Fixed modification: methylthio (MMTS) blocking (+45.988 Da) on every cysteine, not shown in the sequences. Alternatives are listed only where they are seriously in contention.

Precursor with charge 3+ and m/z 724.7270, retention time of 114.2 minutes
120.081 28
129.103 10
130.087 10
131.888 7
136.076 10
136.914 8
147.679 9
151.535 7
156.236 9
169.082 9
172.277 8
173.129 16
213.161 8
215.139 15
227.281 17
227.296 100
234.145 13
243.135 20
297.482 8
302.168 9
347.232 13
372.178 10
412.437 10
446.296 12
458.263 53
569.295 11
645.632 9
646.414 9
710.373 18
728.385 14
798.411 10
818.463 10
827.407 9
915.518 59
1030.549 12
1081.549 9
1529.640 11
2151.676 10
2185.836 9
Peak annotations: y2 (234.145), y3 (347.232), y4 (446.296), y6 (646.414), y8 (818.463), y9 (915.518), y9++ (458.263), y10 (1030.549), b2 (243.135), b3 (372.178), b7 (728.385), y1-H2O (129.103), y1-NH3 (130.087), b7-H2O (710.373), a2 (215.139), internal VL (213.161), internal PGDSIV (569.295)
First choice: LEELGSVLTSLDPGDSIVISK (almost certain)
Modified residues: none
Molecular formula: C95H162N22O35
Calculated mass: 2171.1573 Da
Precursor error: +0.9 ppm
Matched intensity: 48%
Cleavages seen: 10 of 20
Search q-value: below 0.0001
Precursor neutral mass: 2171.159 Da

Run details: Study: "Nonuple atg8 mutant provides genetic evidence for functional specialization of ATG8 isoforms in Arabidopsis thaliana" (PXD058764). The sample was prepared from Arabidopsis thaliana. Conditions of this sample: strain: Col-0; material: seedlings, 7-day-old; extract: streptavidin pull-down of biotinylated proteins, on-bead trypsin digest. The sample was digested using trypsin. Instrument used: Orbitrap Exploris 480. Fragmentation used: HCD.